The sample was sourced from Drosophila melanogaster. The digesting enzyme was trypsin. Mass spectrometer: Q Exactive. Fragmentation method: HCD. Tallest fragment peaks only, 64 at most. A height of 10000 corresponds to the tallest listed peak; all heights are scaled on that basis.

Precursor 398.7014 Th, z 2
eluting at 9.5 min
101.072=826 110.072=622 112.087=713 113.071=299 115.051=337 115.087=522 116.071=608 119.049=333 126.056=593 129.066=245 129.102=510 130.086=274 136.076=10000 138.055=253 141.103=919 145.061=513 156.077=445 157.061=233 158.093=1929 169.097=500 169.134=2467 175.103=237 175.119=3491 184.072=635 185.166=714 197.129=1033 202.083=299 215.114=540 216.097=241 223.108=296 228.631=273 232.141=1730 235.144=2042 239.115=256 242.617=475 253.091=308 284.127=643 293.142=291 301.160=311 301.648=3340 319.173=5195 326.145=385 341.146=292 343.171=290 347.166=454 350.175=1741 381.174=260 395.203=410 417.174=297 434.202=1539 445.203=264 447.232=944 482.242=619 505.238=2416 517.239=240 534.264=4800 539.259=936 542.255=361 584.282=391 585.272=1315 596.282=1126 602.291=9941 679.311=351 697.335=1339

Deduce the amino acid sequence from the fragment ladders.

Given a precursor m/z of 398.7014 and a charge of 2+, the neutral mass equals 795.388 Da.

The y-ion series, read from the C-terminus, with a start of 19.018 (water plus a proton):
y1 175.119: +156.101 = R
y2 232.141: +57.022 = G
y4 447.232: +215.091 = a mass that would fit N + T, or Q + S
y5 534.264: +87.032 = S
y6 697.335: +163.071 = Y
Remaining mass between the last y ion and MH+: 99.06 = V

These steps get as far as VYS[215.091]GR, leaving the gaps open.

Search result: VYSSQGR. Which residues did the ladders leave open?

Gap 215.091 -> SQ (215.091)
Whole peptide: calculated 795.388 Da, measured 795.388.

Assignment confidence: 98%
Identified fragments: imm Y = 136.08 | y5+ = 534.26 | y1+ = 175.12 | a2+ = 235.14 | y1-NH3+ = 158.09 | b3+ = 350.18 | y2+ = 232.14 | y6+ = 697.34 | y4+ = 447.23 | imm Q = 101.07 | imm R-NH3 = 112.09 | y2-NH3+ = 215.11 | y6-H2O+ = 679.31 | y3-NH3+ = 343.17 | y5-NH3+ = 517.24
Likely interfering peptide: GGSGGSYGR, charge 2, m/z 399.18; its peaks: b2+ = 115.05 | b3+ = 202.08 | y3+ = 395.20 | y5+ = 539.26 | y6+ = 596.28